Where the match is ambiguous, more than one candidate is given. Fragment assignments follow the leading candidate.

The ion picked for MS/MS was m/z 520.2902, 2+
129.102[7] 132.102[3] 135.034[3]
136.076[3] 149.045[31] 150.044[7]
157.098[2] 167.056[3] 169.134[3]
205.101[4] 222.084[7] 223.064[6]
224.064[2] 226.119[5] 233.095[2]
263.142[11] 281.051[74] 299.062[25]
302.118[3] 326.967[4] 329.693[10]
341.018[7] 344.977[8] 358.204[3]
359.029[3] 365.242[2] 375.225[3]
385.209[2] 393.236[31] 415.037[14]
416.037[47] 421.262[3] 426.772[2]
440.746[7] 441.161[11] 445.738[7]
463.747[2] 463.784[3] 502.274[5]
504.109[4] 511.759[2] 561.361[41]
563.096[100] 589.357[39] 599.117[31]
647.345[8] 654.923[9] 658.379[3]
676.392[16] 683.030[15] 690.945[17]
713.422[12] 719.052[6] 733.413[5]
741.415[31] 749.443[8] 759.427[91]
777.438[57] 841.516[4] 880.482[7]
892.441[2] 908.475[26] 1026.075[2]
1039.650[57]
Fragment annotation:
y1	132.10
y2	263.14
y6	647.35
b3	393.24
b5	589.36
b6	676.39
b7	777.44
b8	908.48
b3-H2O	375.23
b6-H2O	658.38
b6-H2O²⁺	329.69
b7-H2O	759.43
b8-H2O²⁺	445.74
a3	365.24
a5	561.36
a7	749.44
a8	880.48
internal-PVST	385.21
Candidate sequences:
- RVHPVSTMI - very high
Mods: none | Calculated monoisotopic mass: 1038.5644 Da | Mass error: +1.4 ppm | Explained intensity: 38% | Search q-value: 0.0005 | Protein match: L-lactate dehydrogenase A chain (LDHA, P00338) | Residues: 269-277 | Observed mass: 1038.566 Da | Order not fixed by the main ion series: R1-H3, P4-V5

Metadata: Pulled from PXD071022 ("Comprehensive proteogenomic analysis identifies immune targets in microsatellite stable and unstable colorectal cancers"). The sample is from Homo sapiens. Conditions of this sample: material: primary tumor tissue (colon); clinical group: colorectal adenocarcinoma; extract: HLA class I peptides (W6/32 immunoprecipitation). These are peptides measured without any protease digest. Mass spectrometer used: Orbitrap Ascend.